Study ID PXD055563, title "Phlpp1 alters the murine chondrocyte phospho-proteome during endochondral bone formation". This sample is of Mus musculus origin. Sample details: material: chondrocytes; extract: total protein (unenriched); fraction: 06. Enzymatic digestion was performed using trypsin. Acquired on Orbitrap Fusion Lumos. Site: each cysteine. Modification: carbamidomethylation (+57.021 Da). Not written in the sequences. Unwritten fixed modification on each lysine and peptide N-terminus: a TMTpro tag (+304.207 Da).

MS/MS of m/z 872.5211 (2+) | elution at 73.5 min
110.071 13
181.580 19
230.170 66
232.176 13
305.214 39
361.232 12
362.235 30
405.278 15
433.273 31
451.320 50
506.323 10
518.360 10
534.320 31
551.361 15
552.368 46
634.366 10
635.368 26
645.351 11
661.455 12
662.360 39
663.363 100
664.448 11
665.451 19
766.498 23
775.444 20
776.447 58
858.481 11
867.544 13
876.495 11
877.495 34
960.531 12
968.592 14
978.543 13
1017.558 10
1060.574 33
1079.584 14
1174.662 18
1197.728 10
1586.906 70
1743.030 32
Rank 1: GATEITTTITK (firm)
Monoisotopic mass: 1743.0275 Da; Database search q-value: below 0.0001; From protein: Alpha-2-macroglobulin (A2M, Q7SIH1); Residues: 339-349; Taxon: Bos taurus
Fragment annotation: 305.21: cleaved tag, 362.24: b1, 405.28: a2, 433.27: b2, 451.32: y1, 506.32: a3, 534.32: b3, 552.37: y2, 635.37: a4, 645.35: b4-H2O, 663.36: b4, 665.45: y3, 766.50: y4, 776.45: b5, 867.54: y5, 877.50: b6, 960.53: b7-H2O, 968.59: y6, 978.54: b7, 1079.58: b8, 1174.66: b9-H2O